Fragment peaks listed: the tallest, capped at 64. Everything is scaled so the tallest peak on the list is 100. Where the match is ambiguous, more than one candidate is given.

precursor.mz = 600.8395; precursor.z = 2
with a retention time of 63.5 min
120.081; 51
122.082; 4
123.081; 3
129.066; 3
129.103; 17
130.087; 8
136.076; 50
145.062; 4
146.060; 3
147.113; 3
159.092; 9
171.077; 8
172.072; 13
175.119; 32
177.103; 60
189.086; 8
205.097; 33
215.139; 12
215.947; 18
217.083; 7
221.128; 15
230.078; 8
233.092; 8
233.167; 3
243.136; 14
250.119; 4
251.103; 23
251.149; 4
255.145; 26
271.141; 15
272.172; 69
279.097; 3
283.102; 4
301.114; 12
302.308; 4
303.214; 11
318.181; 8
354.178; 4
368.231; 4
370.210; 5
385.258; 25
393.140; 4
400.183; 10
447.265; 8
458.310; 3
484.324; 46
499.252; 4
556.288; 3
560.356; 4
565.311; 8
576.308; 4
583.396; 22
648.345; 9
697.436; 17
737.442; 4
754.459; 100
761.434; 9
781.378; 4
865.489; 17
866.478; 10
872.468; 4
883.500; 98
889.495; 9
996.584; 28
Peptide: GFIEGNVVIPR
Confidence: 0.99
Modifications: none
Error: -1.5 ppm
Matched intensity: 70%
Cleavages seen: 9 of 10
From protein: CD44 antigen (Cd44, P15379)
Taxon: Mus musculus
Precursor neutral mass: 1199.664 Da
Order taken from the database: G1-F2
Peak annotations:
175.119  y1
272.172  y2
385.258  y3
484.324  y4
583.396  y5
697.436  y6
754.459  y7
883.500  y8
996.584  y9
205.097  b2
318.181  b3
255.145  y2-NH3
368.231  y3-NH3
865.489  y8-H2O
866.478  y8-NH3
177.103  a2
172.072  int(GN)
215.139  int(IE-CO)
243.136  int(IE)
271.141  int(GNV)
283.102  int(EGN-H2O)
301.114  int(EGN)
370.210  int(GNVV)
400.183  int(EGNV)
120.081  imm. F

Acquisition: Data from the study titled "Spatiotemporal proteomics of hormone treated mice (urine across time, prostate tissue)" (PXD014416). Source species: Mus musculus. Urine: 3 kDa filter, urea in-solution trypsin digestion, C18 desalting. Prostate: SDS/deoxycholate homogenization, 30 kDa filter-aided trypsin digestion, SCX and C18 cleanup. NanoLC C18, Q Exactive HF, top-15 DDA HCD, label-free. Experimental condition: material: urine; treatment: untreated (before hormone pellet); time: 0 weeks. For digestion, trypsin was used. The experiment used HCD for fragmentation.